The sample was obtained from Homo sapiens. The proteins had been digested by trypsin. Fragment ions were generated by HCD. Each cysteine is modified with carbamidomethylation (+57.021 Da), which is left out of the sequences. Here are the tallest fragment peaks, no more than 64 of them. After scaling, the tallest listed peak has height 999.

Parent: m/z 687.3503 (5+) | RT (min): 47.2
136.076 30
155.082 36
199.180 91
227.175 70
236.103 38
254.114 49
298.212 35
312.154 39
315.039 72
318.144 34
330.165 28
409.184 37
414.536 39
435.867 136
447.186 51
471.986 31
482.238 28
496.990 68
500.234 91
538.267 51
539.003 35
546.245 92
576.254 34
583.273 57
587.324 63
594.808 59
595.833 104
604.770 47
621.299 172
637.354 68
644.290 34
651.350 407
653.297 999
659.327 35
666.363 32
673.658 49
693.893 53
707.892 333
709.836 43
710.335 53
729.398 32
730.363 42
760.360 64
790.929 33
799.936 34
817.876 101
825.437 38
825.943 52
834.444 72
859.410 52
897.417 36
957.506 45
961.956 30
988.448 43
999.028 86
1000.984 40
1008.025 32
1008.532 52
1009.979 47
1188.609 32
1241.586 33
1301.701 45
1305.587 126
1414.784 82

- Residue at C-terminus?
  R = arginine.

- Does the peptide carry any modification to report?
  Yes, oxidation on M30.

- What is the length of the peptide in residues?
  Number of residues: 32.

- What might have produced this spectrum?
  ILAVAHSHSSLGQLPSSLDTLPGYEEALHM(+15.99)SR (almost certain, 99%)

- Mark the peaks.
  136.076	imm. Y
155.082	internal PG
199.180	a2
227.175	b2
298.212	b3
318.144	internal PGY
330.165	y5(2+)
409.184	y3
435.867	y11(3+)
447.186	internal PGYE
500.234	internal PSSLD
546.245	y4
576.254	y9(2+)
583.273	y15(3+)
587.324	b12(2+)
604.770	y10(2+)
621.299	y11-CH4SO(2+)
644.290	y11-H2O(2+)
651.350	b13(2+)
653.297	y11(2+)
659.327	y5
666.363	y6-CH4SO
673.658	y18(3+)
707.892	b14(2+)
709.836	y12(2+)
710.335	y12(2+) isotope
730.363	y6
760.360	y13(2+)
790.929	b16-H2O(2+)
799.936	b16(2+)
817.876	y14(2+)
834.444	b17-H2O(2+)
859.410	y7
957.506	b19(2+)
988.448	y8
999.028	b20-H2O(2+)
1000.984	y18-H2O(2+)
1008.025	b20(2+)
1008.532	b20(2+) isotope
1009.979	y18(2+)
1241.586	y11-CH4SO
1301.701	b13
1305.587	y11
1414.784	b14

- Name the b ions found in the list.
  b2, b3, b12, b13, b14, b16, b19 and b20.

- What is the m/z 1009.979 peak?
  The m/z 1009.979 peak is y18(2+), meaning the last 18 residues (PSSLDTLPGYEEALHMSR), charge 2+.

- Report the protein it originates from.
  Transmembrane protein 52B (TMEM52B, Q4KMG9), residues 115 to 146.